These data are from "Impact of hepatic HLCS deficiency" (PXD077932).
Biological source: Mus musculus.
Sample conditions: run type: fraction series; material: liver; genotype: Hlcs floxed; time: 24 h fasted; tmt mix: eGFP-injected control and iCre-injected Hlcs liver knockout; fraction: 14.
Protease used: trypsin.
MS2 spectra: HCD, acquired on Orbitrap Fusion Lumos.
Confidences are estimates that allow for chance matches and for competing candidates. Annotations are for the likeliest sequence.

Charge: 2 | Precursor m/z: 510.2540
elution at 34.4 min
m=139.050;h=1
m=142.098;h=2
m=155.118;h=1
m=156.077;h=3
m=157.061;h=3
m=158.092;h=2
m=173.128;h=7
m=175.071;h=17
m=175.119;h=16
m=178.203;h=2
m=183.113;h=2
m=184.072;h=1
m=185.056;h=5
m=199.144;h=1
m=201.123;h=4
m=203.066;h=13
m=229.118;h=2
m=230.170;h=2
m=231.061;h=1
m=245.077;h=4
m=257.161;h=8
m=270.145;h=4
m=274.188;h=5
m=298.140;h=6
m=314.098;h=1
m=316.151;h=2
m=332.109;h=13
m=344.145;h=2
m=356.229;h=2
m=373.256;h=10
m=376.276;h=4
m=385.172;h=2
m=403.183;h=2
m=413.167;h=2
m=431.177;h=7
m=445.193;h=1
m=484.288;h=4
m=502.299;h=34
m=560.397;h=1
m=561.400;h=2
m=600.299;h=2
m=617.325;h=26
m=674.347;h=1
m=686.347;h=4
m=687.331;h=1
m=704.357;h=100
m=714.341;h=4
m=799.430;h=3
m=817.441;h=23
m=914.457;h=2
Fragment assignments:
175.119  y1 +R
274.188  y2 +V
373.256  y3 +V
502.299  y4 +E
617.325  y5 +D
704.357  y6 +S
817.441  y7 +L
203.066  b2 +DS
316.151  b3 +L
403.183  b4 +S
158.092  y1-NH3
257.161  y2-NH3
356.229  y3-NH3
484.288  y4-H2O
600.299  y5-NH3
686.347  y6-H2O
687.331  y6-NH3
799.430  y7-H2O
185.056  b2-H2O
298.140  b3-H2O
385.172  b4-H2O
175.071  a2
173.128  internal-SL-CO
183.113  internal-SL-H2O
199.144  internal-VV
201.123  internal-SL
229.118  internal-EV
245.077  internal-DE
314.098  internal-SDE-H2O
332.109  internal-SDE
344.145  internal-DEV
431.177  internal-SDEV
445.193  internal-LSDE
Plausible peptides:
#1 DSLSDEVVR (99%)
Intensity explained: 91%
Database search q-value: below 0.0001
Protein's organism: Mus musculus
Precursor neutral mass: 1018.493 Da
Order not fixed by the main ion series: D1-S2